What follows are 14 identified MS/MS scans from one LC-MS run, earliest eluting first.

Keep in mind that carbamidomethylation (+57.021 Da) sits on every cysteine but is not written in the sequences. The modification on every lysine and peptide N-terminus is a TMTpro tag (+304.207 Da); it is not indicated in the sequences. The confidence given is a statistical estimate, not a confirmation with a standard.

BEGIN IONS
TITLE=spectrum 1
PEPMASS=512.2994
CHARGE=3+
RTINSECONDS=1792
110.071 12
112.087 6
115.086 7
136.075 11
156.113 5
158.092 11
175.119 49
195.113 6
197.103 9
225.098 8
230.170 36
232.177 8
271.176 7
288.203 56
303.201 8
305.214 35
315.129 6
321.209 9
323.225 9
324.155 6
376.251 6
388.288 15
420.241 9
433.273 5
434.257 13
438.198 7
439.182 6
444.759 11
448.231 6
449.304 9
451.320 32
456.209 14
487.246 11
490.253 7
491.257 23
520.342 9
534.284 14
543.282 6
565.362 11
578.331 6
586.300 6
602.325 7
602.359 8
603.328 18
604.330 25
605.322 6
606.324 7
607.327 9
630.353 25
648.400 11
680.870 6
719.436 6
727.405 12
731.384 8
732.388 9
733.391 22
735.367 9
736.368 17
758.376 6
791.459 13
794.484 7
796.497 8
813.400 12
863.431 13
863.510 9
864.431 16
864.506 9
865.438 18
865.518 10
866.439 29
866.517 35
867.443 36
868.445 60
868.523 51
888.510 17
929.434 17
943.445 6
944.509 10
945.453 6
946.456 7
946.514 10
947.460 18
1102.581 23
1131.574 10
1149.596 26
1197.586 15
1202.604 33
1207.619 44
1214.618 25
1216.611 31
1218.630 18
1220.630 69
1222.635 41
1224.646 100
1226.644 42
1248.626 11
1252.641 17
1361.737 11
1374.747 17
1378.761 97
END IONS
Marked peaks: 451.320 [y_1], 565.362 [y_2], 791.459 [y_4], 888.510 [y_5], 444.759 [y_5^2], 434.257 [b_1], 630.353 [b_3-17], 727.405 [b_4-17], 112.087 [immonium R-17], 305.214 [whole tag]
Peptide matches: {"EGRPPENK": "fairly high"}

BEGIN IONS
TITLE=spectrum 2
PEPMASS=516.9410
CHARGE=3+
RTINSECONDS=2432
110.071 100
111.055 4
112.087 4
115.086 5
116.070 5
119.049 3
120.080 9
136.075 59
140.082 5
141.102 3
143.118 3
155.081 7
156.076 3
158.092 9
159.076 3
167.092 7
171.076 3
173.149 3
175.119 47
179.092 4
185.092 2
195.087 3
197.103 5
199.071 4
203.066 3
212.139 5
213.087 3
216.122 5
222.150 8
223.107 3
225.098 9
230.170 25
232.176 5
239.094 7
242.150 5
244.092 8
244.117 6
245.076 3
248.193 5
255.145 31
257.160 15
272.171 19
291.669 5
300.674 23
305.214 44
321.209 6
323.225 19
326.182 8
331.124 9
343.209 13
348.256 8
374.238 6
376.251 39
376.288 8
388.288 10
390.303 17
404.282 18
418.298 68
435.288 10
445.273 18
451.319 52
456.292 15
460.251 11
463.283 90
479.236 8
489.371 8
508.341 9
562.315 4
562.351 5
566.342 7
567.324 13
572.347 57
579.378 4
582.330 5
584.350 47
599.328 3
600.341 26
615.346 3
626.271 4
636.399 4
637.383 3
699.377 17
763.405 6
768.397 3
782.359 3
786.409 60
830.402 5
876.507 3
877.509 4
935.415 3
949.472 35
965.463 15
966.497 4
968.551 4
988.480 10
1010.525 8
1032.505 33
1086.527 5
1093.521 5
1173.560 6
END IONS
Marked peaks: 175.119 [y_1], 272.171 [y_2], 343.209 [y_3], 456.292 [y_4], 584.350 [y_5], 699.377 [y_6], 786.409 [y_7], 949.472 [y_8], 1086.527 [y_9], 1173.560 [y_10], 376.251 [b_1], 463.283 [b_2], 600.341 [b_3], 300.674 [b_3^2], 763.405 [b_4], 965.463 [b_6], 1093.521 [b_7], 158.092 [y_1-17], 255.145 [y_2-17], 326.182 [y_3-17], 567.324 [y_5-17], 768.397 [y_7-18], 445.273 [b_2-18], 582.330 [b_3-18], 291.669 [b_3-18^2], 348.256 [a_1], 435.288 [a_2], 572.347 [a_3], 197.103 [int. SH-28], 203.066 [int. SD], 225.098 [int. SH], 242.150 [int. QL], 244.092 [int. DQ], 331.124 [int. SDQ], 110.071 [immonium H], 112.087 [immonium R-17], 136.075 [immonium Y], 305.214 [whole tag]
Peptide matches: {"ASHYSDQLAPR": "high"}

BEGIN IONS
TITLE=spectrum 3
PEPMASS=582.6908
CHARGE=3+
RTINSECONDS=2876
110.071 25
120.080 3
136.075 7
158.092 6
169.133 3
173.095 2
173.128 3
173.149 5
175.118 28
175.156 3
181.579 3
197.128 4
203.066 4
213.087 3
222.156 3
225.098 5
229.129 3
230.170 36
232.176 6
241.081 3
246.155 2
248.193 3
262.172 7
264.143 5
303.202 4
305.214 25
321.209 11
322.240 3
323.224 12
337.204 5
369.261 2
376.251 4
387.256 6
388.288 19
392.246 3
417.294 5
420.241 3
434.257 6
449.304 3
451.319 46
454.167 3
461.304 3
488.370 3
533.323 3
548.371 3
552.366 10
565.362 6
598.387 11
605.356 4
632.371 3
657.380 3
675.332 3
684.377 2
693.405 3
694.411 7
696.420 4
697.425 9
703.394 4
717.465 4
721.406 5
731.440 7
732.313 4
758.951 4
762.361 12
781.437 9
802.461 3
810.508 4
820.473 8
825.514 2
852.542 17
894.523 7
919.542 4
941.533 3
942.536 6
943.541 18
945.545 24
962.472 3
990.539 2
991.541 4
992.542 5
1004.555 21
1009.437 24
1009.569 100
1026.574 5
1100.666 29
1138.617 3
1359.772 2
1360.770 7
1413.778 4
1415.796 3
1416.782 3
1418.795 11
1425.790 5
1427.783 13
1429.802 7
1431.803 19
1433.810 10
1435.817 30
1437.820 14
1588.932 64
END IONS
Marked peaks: 451.319 [y_1], 565.362 [y_2], 694.411 [y_3], 781.437 [y_4], 894.523 [y_5], 369.261 [b_1^2], 852.542 [b_2], 991.541 [y_6-18], 305.214 [whole tag], 992.542 [y_6-18 isotope]
Peptide matches: {"KDISENK": "fairly high"}

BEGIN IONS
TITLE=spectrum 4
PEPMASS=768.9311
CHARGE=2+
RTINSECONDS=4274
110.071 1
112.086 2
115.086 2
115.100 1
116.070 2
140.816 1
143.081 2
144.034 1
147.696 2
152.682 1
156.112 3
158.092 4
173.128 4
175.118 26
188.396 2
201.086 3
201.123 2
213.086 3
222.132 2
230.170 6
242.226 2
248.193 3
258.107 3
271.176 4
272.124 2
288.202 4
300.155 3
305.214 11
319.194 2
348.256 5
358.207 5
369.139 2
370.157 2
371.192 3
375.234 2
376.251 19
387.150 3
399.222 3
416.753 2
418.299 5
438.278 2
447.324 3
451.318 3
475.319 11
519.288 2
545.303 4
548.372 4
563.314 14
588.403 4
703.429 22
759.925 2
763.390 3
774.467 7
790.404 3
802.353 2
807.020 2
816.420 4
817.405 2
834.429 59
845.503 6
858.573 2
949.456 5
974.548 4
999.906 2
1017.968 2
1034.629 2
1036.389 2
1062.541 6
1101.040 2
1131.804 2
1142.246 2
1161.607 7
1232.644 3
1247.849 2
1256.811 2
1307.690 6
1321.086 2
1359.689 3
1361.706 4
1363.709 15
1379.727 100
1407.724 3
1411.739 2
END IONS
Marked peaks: 175.118 [y_1], 288.202 [y_2], 375.234 [y_3], 563.314 [y_5], 763.390 [y_7], 834.429 [y_8], 949.456 [y_9], 1062.541 [y_10], 1161.607 [y_11], 376.251 [b_1], 475.319 [b_2], 588.403 [b_3], 703.429 [b_4], 774.467 [b_5], 845.503 [b_6], 974.548 [b_7], 158.092 [y_1-17], 271.176 [y_2-17], 358.207 [y_3-17], 545.303 [y_5-18], 816.420 [y_8-18], 817.405 [y_8-17], 348.256 [a_1], 447.324 [a_2], 759.925 [precursor-18^2], 115.086 [int. AA-28], 143.081 [int. AA], 173.128 [int. SL-28], 201.086 [int. AE], 201.123 [int. SL], 258.107 [int. DAA], 272.124 [int. AAE], 300.155 [int. IDA], 371.192 [int. IDAA], 387.150 [int. DAAE], 399.222 [int. VIDA], 112.086 [immonium R-17], 305.214 [whole tag]
Peptide matches: {"AVIDAAETSSLR": "high"}

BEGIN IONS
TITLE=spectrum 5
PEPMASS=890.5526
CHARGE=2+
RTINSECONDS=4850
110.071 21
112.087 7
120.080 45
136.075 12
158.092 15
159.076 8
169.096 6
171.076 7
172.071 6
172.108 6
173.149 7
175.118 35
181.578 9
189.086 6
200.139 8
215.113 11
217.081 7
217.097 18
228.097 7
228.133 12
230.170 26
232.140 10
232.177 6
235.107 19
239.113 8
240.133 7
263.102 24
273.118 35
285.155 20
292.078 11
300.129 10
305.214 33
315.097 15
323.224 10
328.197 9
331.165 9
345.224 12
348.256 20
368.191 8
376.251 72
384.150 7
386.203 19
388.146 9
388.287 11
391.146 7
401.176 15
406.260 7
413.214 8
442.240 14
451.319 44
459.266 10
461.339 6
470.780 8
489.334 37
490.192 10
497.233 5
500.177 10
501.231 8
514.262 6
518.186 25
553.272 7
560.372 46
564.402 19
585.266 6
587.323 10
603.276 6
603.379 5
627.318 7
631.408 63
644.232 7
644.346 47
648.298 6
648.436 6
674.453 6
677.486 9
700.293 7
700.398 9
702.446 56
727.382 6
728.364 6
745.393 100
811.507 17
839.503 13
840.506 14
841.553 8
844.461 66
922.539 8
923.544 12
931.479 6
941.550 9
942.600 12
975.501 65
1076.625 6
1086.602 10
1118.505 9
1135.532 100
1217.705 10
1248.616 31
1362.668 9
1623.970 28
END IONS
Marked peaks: 451.319 [y_1], 564.402 [y_2], 677.486 [y_3], 376.251 [b_1], 489.334 [b_2], 560.372 [b_3], 631.408 [b_4], 702.446 [b_5], 839.503 [b_6], 470.780 [b_7^2], 922.539 [b_7-18], 348.256 [a_1], 461.339 [a_2], 674.453 [a_5], 811.507 [a_6], 110.071 [immonium H], 136.075 [immonium Y], 305.214 [whole tag], 840.506 [b_6 isotope]
Peptide matches: {"AIAAAHTYLLK": "high"}

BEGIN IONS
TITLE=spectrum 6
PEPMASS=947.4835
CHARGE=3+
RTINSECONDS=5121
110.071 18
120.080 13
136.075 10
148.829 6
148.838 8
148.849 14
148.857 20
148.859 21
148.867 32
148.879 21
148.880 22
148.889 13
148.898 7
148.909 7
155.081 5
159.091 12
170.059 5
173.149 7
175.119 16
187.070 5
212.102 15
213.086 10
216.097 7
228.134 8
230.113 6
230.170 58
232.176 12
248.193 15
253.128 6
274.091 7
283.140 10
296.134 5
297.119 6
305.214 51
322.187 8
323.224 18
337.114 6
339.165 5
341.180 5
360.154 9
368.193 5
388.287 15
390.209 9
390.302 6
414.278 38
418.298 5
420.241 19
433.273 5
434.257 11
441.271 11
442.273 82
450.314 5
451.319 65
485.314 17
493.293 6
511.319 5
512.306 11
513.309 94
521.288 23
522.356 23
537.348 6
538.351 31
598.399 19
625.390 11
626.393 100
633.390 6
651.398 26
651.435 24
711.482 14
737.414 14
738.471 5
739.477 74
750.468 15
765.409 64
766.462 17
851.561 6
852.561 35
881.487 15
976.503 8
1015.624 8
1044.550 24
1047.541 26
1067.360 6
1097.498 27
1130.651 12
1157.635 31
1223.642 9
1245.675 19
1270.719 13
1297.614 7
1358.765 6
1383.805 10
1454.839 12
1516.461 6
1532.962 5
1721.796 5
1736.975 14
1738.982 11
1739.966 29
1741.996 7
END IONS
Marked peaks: 451.319 [y_1], 522.356 [y_2], 651.398 [y_3], 750.468 [y_4], 420.241 [b_1], 521.288 [b_2], 765.409 [b_4], 976.503 [b_6], 1047.541 [b_7], 633.390 [y_3-18], 493.293 [a_2], 737.414 [a_4], 120.080 [immonium F], 159.091 [immonium W], 305.214 [whole tag]
Peptide matches: {"DTPFPNAWQGQGEETQVEAK": "fairly high"}

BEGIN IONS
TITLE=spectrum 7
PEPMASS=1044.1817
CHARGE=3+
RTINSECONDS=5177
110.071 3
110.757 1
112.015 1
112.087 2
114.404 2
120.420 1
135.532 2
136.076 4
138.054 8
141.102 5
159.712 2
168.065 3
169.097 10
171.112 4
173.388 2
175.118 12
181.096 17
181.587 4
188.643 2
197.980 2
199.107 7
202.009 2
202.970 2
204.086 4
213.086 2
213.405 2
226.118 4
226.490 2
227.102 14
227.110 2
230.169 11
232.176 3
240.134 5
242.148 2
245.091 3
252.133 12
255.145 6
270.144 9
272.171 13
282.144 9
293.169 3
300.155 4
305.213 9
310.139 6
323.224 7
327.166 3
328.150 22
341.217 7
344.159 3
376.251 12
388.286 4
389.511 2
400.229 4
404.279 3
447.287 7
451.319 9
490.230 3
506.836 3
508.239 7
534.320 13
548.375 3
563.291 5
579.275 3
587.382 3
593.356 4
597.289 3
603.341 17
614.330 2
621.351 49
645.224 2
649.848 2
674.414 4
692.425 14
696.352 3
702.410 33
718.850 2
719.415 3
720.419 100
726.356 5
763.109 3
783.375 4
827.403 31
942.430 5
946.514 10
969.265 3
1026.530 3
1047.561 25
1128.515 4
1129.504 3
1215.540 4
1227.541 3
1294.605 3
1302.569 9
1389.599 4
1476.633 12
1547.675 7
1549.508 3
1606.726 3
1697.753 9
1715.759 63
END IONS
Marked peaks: 175.118 [y_1], 272.171 [y_2], 400.229 [y_3], 563.291 [y_4], 726.356 [y_5], 827.403 [y_6], 942.430 [y_7], 1128.515 [y_8], 1215.540 [y_9], 1302.569 [y_10], 1389.599 [y_11], 1476.633 [y_12], 1547.675 [y_13], 1715.759 [y_15], 376.251 [b_1], 447.287 [b_2], 534.320 [b_3], 621.351 [b_4], 720.419 [b_5], 946.514 [b_7], 1047.561 [b_8], 255.145 [y_2-17], 1697.753 [y_15-18], 603.341 [b_4-18], 702.410 [b_5-18], 593.356 [a_4], 692.425 [a_5], 141.102 [int. PA-28], 169.097 [int. PA], 171.112 [int. AV], 181.096 [int. TP-18], 199.107 [int. TP], 226.118 [int. QP], 227.102 [int. PE], 240.134 [int. PAA], 252.133 [int. PTA-18], 270.144 [int. PTA], 282.144 [int. TPT-18], 300.155 [int. TPT], 310.139 [int. PET-18], 327.166 [int. PAAS], 328.150 [int. PET], 597.289 [int. PETPTA], 112.087 [immonium R-17], 136.076 [immonium Y], 305.213 [whole tag]
Peptide matches: {"AASSVPETPTAVPAASSSSWDTYYQPR": "high"}

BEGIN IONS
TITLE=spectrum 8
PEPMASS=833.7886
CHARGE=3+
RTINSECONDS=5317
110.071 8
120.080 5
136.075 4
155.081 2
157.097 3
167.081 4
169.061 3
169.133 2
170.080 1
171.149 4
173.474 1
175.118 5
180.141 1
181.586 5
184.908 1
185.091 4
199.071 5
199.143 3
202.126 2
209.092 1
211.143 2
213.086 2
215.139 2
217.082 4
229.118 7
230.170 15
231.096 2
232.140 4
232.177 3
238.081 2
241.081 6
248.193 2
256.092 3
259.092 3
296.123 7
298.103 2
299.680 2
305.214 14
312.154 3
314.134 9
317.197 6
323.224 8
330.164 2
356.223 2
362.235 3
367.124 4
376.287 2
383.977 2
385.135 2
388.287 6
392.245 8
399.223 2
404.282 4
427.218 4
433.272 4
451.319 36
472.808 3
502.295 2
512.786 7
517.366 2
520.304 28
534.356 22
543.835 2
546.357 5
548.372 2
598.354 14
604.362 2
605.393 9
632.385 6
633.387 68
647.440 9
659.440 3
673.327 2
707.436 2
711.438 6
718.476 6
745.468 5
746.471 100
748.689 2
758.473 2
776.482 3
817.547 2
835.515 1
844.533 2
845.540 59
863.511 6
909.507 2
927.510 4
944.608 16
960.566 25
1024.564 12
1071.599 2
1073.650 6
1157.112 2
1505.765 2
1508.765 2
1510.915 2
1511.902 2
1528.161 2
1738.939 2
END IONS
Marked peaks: 451.319 [y_1], 598.354 [y_2], 299.680 [y_2^2], 711.438 [y_3], 356.223 [y_3^2], 927.510 [y_5], 1024.564 [y_6], 512.786 [y_6^2], 392.245 [b_1], 520.304 [b_2], 633.387 [b_3], 746.471 [b_4], 845.540 [b_5], 944.608 [b_6], 1073.650 [b_7], 534.356 [y_2-64], 647.440 [y_3-64], 776.482 [y_4-64], 863.511 [y_5-64], 909.507 [y_5-18], 960.566 [y_6-64], 502.295 [b_2-18], 605.393 [a_3], 718.476 [a_4], 817.547 [a_5], 157.097 [int. PS-28], 167.081 [int. PS-18], 171.149 [int. VV-28], 185.091 [int. PS], 199.071 [int. SE-18], 199.143 [int. VV], 217.082 [int. SE], 229.118 [int. VE], 231.096 [int. EE-28], 241.081 [int. EE-18], 259.092 [int. EE], 296.123 [int. SEP-18], 312.154 [int. SEL-18], 314.134 [int. SEP], 330.164 [int. SEL], 427.218 [int. PSEL], 305.214 [whole tag]
Peptide matches: {"SQLIVVEEGSEPSELM[Oxidation]K": "high"}

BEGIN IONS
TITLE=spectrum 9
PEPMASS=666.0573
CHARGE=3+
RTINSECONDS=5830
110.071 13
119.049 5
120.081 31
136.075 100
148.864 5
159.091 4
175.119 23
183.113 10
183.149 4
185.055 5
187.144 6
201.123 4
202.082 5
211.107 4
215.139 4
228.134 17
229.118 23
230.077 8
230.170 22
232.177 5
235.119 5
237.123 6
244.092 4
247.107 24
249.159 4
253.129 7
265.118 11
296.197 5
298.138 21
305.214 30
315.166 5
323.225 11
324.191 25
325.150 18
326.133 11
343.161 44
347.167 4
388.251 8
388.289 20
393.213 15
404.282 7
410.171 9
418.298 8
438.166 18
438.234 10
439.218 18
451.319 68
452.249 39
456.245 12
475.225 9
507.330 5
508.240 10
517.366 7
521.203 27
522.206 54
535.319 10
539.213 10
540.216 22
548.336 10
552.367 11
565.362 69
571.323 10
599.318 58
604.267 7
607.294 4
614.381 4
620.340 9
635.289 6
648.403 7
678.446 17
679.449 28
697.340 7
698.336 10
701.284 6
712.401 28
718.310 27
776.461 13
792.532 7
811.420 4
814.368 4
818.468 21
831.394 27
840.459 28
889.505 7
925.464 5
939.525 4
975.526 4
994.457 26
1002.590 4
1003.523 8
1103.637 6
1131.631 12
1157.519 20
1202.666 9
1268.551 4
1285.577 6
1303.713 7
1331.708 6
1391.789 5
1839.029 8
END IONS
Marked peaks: 451.319 [y_1], 552.367 [y_2], 818.468 [b_4], 889.505 [b_5], 1002.590 [b_6], 1131.631 [b_7], 1202.666 [b_8], 1331.708 [b_9], 1103.637 [a_7], 1303.713 [a_9], 305.214 [whole tag]
Peptide matches: {"RELDAIEAELTK": "fairly high"}
Probably co-isolated: M[Oxidation]FLQYYLNEQGDR (3+), giving 175.119 [y_1], 347.167 [y_3], 475.225 [y_4], 599.318 [b_2], 604.267 [y_5], 712.401 [b_3], 718.310 [y_6], 831.394 [y_7], 840.459 [b_4], 994.457 [y_8], 1003.523 [b_5], 1157.519 [y_9], 1285.577 [y_10]

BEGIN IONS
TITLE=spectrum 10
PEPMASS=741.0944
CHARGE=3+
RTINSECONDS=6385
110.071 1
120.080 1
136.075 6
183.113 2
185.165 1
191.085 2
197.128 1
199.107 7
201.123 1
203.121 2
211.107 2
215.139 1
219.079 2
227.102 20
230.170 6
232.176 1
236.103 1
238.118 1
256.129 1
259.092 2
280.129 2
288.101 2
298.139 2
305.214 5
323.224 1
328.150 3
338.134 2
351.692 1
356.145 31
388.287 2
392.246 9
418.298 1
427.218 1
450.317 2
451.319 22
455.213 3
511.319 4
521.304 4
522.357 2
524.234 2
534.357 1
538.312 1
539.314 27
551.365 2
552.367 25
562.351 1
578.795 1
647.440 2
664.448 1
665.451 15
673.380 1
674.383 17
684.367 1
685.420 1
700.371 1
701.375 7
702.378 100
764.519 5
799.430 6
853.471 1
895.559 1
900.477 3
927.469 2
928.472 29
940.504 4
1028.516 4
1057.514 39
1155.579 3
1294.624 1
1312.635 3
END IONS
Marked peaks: 451.319 [y_1], 522.357 [y_2], 685.420 [y_3], 539.314 [b_2], 853.471 [b_6], 940.504 [b_7], 521.304 [b_2-18], 511.319 [a_2], 120.080 [immonium F], 136.075 [immonium Y], 305.214 [whole tag]
Peptide matches: {"FSVGSASPSSVLLYAK": "fairly high"}

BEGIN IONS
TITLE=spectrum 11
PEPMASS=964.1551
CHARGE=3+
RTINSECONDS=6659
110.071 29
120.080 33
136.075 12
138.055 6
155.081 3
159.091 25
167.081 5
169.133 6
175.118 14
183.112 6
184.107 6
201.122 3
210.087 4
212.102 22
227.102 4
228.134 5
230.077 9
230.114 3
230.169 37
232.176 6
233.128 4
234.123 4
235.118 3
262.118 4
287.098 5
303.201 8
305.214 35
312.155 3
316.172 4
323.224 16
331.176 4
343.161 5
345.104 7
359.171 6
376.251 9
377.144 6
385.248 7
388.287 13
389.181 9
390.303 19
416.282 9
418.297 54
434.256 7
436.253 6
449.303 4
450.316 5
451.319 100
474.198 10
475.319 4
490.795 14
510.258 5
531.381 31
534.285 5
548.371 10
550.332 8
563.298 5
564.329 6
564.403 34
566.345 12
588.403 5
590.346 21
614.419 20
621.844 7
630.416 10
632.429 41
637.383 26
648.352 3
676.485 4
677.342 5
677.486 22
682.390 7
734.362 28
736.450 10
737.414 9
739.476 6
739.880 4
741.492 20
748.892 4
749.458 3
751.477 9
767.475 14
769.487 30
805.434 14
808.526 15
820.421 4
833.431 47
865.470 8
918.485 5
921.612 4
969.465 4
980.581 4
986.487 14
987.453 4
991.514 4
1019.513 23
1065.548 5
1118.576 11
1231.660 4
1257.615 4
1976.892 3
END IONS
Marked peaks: 451.319 [y_1], 566.345 [y_2], 637.383 [y_3], 736.450 [y_4], 434.256 [b_1], 563.298 [b_2], 677.342 [b_3], 734.362 [b_4], 833.431 [b_5], 1019.513 [b_6], 1118.576 [b_7], 1231.660 [b_8], 805.434 [a_5], 991.514 [a_6], 287.098 [int. NDG], 343.161 [int. LND], 377.144 [int. NFD], 120.080 [immonium F], 159.091 [immonium W], 305.214 [whole tag]
Peptide matches: {"EENGVWVLNDGNFDNFVADK": "high"}

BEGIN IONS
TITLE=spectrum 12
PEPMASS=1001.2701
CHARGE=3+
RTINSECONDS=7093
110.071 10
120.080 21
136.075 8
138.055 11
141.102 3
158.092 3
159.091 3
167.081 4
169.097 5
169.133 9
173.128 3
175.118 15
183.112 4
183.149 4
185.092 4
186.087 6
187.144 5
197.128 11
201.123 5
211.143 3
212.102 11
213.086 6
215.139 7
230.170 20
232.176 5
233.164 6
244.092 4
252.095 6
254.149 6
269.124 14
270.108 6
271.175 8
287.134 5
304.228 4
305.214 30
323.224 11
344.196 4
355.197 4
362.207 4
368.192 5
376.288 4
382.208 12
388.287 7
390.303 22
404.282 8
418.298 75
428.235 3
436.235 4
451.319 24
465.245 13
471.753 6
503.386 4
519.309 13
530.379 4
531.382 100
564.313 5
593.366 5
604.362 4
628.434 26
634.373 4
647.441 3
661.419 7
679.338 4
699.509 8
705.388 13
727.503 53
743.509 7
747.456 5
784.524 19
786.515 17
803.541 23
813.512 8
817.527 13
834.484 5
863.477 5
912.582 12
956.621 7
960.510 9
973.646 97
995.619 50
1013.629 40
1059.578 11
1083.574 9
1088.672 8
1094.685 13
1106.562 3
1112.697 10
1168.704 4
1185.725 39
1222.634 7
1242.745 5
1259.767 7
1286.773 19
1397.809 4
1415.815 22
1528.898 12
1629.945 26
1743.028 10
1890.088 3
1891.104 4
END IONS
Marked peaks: 175.118 [y_1], 803.541 [y_4], 973.646 [y_6], 1088.672 [y_7], 1185.725 [y_8], 593.366 [y_8^2], 1286.773 [y_9], 1415.815 [y_10], 1528.898 [y_11], 1629.945 [y_12], 1743.028 [y_13], 1890.088 [y_14], 418.298 [b_1], 531.382 [b_2], 628.434 [b_3], 727.503 [b_4], 784.524 [b_5], 912.582 [b_6], 1013.629 [b_7], 1112.697 [b_8], 1259.767 [b_9], 158.092 [y_1-17], 786.515 [y_4-17], 956.621 [y_6-17], 1168.704 [y_8-17], 1397.809 [y_10-18], 995.619 [b_7-18], 1094.685 [b_8-18], 1242.745 [b_9-17], 390.303 [a_1], 503.386 [a_2], 699.509 [a_4], 169.133 [int. PV-28], 173.128 [int. TV-28], 183.112 [int. TV-18], 183.149 [int. LP-28], 185.092 [int. PD-28], 186.087 [int. GQ], 187.144 [int. IT-28], 197.128 [int. PV], 201.123 [int. TV], 211.143 [int. LP], 213.086 [int. PD], 215.139 [int. IT], 254.149 [int. PVG], 269.124 [int. GQT-18], 270.108 [int. PDG], 287.134 [int. GQT], 344.196 [int. FIT-18], 362.207 [int. FIT], 382.208 [int. PVGQ], 120.080 [immonium F], 305.214 [whole tag], 1891.104 [y_14 isotope]
Peptide matches: {"LLPVGQTVFITIETPDGIPVKR": "high"}

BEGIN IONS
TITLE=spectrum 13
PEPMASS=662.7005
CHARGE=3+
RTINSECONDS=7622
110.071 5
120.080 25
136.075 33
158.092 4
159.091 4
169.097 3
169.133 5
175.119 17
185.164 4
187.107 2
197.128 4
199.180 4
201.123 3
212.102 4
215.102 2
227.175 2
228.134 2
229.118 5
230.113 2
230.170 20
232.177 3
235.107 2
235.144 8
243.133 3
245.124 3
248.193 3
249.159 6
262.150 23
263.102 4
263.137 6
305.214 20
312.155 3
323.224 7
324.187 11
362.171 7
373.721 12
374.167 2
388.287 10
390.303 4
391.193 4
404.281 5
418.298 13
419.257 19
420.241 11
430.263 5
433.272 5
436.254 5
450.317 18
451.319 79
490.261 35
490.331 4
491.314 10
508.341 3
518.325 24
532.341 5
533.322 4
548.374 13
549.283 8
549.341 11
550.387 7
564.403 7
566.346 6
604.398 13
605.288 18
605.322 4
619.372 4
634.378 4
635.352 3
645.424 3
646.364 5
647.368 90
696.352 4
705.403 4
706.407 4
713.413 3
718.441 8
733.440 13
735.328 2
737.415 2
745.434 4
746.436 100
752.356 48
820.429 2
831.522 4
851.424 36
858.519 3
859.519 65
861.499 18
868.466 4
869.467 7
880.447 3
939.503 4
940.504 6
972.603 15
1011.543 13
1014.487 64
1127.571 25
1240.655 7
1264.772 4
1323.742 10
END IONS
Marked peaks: 175.119 [y_1], 262.150 [y_2], 391.193 [y_3], 490.261 [y_4], 605.288 [y_5], 752.356 [y_6], 851.424 [y_7], 1014.487 [y_8], 1127.571 [y_9], 1240.655 [y_10], 419.257 [b_1], 518.325 [b_2], 647.368 [b_3], 746.436 [b_4], 859.519 [b_5], 972.603 [b_6], 158.092 [y_1-17], 245.124 [y_2-17], 374.167 [y_3-17], 735.328 [y_6-17], 490.331 [a_2], 619.372 [a_3], 718.441 [a_4], 831.522 [a_5], 187.107 [int. DV-28], 199.180 [int. LI-28], 201.123 [int. VE-28], 215.102 [int. DV], 227.175 [int. LI], 229.118 [int. VE], 235.107 [int. FD-28], 235.144 [int. YV-28], 263.102 [int. FD], 263.137 [int. YV], 362.171 [int. VFD], 120.080 [immonium F], 136.075 [immonium Y], 305.214 [whole tag]
Peptide matches: {"NVEVLIYVFDVESR": "high"}

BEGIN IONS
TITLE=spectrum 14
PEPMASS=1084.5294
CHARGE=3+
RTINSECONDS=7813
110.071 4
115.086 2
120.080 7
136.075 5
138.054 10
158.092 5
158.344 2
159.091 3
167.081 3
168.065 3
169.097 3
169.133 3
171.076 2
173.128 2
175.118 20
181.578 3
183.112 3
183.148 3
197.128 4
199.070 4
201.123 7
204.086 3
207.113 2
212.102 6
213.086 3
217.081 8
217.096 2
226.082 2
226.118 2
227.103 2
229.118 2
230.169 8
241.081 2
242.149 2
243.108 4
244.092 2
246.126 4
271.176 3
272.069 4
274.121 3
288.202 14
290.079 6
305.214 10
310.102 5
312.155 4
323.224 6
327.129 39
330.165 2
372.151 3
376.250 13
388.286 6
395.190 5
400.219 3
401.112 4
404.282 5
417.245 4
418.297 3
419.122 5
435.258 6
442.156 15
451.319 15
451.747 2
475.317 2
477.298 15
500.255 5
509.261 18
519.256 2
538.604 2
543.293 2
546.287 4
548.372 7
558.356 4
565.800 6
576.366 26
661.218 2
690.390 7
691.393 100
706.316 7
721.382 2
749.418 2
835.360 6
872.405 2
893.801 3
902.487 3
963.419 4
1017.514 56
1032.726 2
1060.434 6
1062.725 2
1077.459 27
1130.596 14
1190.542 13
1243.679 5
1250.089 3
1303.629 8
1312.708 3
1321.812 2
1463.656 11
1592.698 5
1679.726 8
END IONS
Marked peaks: 175.118 [y_1], 288.202 [y_2], 417.245 [y_3], 546.287 [y_4], 706.316 [y_5], 835.360 [y_6], 963.419 [y_7], 1077.459 [y_8], 1190.542 [y_9], 1303.629 [y_10], 1463.656 [y_11], 1592.698 [y_12], 1679.726 [y_13], 376.250 [b_1], 477.298 [b_2], 576.366 [b_3], 691.393 [b_4], 902.487 [b_6], 1017.514 [b_7], 1130.596 [b_8], 1243.679 [b_9], 158.092 [y_1-17], 271.176 [y_2-17], 400.219 [y_3-17], 1060.434 [y_8-17], 558.356 [b_3-18], 1312.708 [b_10-18], 548.372 [a_3], 173.128 [int. TV-28], 183.112 [int. TV-18], 199.070 [int. SE-18], 201.123 [int. TV], 212.102 [int. PN], 213.086 [int. DP], 217.081 [int. SE], 229.118 [int. DI], 243.108 [int. NQ], 246.126 [int. CL-28], 272.069 [int. EC-18], 274.121 [int. CL], 290.079 [int. EC], 312.155 [int. VDP], 327.129 [int. DPN], 330.165 [int. LSE], 372.151 [int. NQE], 401.112 [int. ECE-18], 419.122 [int. ECE], 442.156 [int. DPND], 305.214 [whole tag]
Peptide matches: {"ATVDPNDILSELSECLINQECEEIR": "high"}

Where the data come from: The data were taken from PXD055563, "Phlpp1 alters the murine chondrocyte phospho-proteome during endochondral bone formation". The origin of the sample is Mus musculus. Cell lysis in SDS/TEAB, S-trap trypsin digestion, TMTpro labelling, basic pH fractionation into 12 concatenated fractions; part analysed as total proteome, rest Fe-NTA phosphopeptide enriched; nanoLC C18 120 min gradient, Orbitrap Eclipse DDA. Experimental condition: material: chondrocytes; extract: total protein (unenriched); fraction: 09. The sample was digested using trypsin.